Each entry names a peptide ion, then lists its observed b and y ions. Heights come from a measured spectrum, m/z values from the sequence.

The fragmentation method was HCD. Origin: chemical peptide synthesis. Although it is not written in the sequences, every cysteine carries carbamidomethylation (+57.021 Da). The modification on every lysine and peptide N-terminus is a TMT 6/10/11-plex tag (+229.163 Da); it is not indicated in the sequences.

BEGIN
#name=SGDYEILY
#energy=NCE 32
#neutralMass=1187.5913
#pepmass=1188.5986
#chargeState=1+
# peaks
317.202, 9 "b1"
374.224, 5 "b2"
489.251, 79 "b3"
652.314, 19 "b4"
781.357, 100 "b5"
894.441, 38 "b6"
1007.525, 11 "b7"
END

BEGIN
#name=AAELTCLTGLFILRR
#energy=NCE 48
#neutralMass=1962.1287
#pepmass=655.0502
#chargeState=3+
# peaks
175.119, 56 "y1"
279.198, 1 "y4 2+"
301.207, 18 "b1"
331.220, 2 "y2"
352.732, 2 "y5 2+"
372.244, 29 "b2"
409.274, 1 "y6 2+"
437.785, 2 "y7 2+"
444.304, 2 "y3"
488.309, 4 "y8 2+"
501.287, 100 "b3"
557.388, 1 "y4"
614.371, 46 "b4"
704.457, 2 "y5"
715.419, 23 "b5"
874.562, 2 "y7"
875.449, 8 "b6"
975.610, 2 "y8"
END

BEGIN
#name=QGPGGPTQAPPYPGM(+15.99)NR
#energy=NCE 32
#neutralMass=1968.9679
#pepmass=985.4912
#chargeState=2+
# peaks
175.119, 11 "y1"
289.162, 6 "y2"
358.229, 59 "b1"
415.250, 35 "b2"
493.219, 2 "y4"
569.324, 13 "b4"
590.271, 29 "y5"
626.346, 25 "b5"
723.399, 1 "b6"
753.335, 2 "y6"
778.370, 3 "y15 2+"
806.880, 7 "y16 2+"
824.446, 10 "b7"
850.388, 7 "y7"
947.440, 52 "y8"
952.505, 44 "b8"
1018.477, 10 "y9"
1023.542, 100 "b9"
1120.595, 5 "b10"
1146.536, 3 "y10"
1247.584, 1 "y11"
1344.636, 5 "y12"
1380.711, 24 "b12"
1401.658, 3 "y13"
1458.679, 2 "y14"
1555.732, 5 "y15"
1612.754, 8 "y16"
1795.864, 1 "b16"
END

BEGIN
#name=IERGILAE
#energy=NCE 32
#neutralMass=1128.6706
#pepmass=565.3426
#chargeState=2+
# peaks
148.060, 20 "y1"
219.098, 36 "y2"
332.182, 6 "y3"
343.213, 8 "b4 2+"
343.254, 10 "b1"
399.755, 16 "b5 2+"
456.297, 62 "b6 2+"
472.297, 15 "b2"
491.816, 100 "b7 2+"
628.398, 8 "b3"
658.388, 18 "y6"
787.431, 21 "y7"
798.503, 9 "b5"
911.588, 13 "b6"
982.625, 6 "b7"
END

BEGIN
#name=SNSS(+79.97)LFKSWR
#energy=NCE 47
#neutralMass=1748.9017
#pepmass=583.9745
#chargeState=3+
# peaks
175.119, 100 "y1"
317.202, 32 "b1"
361.198, 17 "y2"
403.248, 20 "y4 2+"
431.245, 37 "b2"
448.230, 18 "y3"
476.782, 7 "y5 2+"
518.277, 11 "b3"
533.324, 9 "y6 2+"
805.488, 3 "y4"
952.557, 4 "y5"
1319.671, 3 "y8"
END

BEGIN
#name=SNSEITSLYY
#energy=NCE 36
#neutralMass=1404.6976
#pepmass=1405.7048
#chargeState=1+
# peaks
317.202, 10 "b1"
345.145, 2 "y2"
431.245, 13 "b2"
518.277, 19 "b3"
647.320, 100 "b4"
760.404, 38 "b5"
861.452, 28 "b6"
948.484, 29 "b7"
1061.568, 6 "b8"
1224.631, 2 "b9"
END

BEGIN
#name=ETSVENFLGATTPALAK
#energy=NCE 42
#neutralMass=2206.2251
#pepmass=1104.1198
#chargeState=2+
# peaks
359.213, 63 "b1"
376.276, 84 "y1"
447.313, 72 "y2"
460.260, 56 "b2"
547.292, 98 "b3"
560.397, 50 "y3"
646.361, 63 "b4"
728.487, 100 "y5"
775.404, 86 "b5"
829.534, 14 "y6"
889.446, 98 "b6"
1036.515, 42 "b7"
1206.620, 23 "b9"
1277.657, 16 "b10"
END

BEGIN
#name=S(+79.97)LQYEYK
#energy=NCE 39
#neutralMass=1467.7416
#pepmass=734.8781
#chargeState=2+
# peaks
376.276, 97 "y1"
397.169, 36 "b1"
539.339, 100 "y2"
638.311, 8 "b3"
668.382, 50 "y3"
801.375, 3 "b4"
831.445, 57 "y4"
930.417, 3 "b5"
959.504, 20 "y5"
1072.588, 13 "y6"
END

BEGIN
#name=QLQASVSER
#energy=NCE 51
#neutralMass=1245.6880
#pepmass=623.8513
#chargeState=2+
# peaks
175.119, 80 "y1"
304.162, 8 "y2"
358.229, 100 "b1"
391.194, 8 "y3"
471.313, 50 "b2"
490.262, 5 "y4"
577.294, 4 "y5"
599.371, 46 "b3"
648.331, 5 "y6"
670.409, 19 "b4"
757.441, 8 "b5"
776.390, 2 "y7"
889.474, 2 "y8"
END

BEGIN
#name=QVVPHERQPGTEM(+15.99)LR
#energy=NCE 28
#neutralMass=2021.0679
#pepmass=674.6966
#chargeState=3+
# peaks
175.119, 100 "y1"
288.203, 11 "y2"
358.229, 39 "b1"
435.238, 22 "y3"
457.297, 33 "b2"
460.264, 17 "b6 2+"
538.314, 78 "b7 2+"
552.285, 78 "y9 2+"
556.366, 72 "b3"
602.343, 61 "b8 2+"
616.806, 11 "y10 2+"
733.862, 33 "y12 2+"
783.396, 22 "y13 2+"
794.426, 72 "b12 2+"
819.403, 28 "y7"
832.930, 50 "y14 2+"
867.943, 28 "b13 2+"
919.520, 22 "b6"
924.485, 28 "b14 2+"
947.461, 11 "y8"
END

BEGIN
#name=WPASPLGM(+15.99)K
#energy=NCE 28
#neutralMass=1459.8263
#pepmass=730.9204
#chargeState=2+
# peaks
376.276, 7 "y1"
416.250, 100 "b1"
523.311, 10 "y2"
584.339, 3 "b3"
671.371, 10 "b4"
790.469, 7 "y5"
1045.591, 20 "y8"
END

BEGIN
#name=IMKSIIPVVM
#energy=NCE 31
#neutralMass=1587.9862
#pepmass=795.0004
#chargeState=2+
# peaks
249.127, 7 "y2"
343.254, 2 "b1"
445.248, 16 "y4"
516.338, 27 "b5 2+"
558.332, 2 "y5"
572.880, 100 "b6 2+"
621.406, 9 "b7 2+"
670.941, 52 "b8 2+"
720.475, 32 "b9 2+"
918.585, 1 "b4"
1031.669, 6 "b5"
1144.753, 14 "b6"
END

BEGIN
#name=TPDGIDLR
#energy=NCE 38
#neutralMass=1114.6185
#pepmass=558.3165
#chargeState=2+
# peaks
175.119, 16 "y1"
288.203, 100 "y2"
331.218, 22 "b1"
403.230, 1 "y3"
543.298, 16 "b3"
573.336, 20 "y5"
600.319, 9 "b4"
688.362, 1 "y6"
713.403, 4 "b5"
785.415, 13 "y7"
828.430, 37 "b6"
941.514, 1 "b7"
END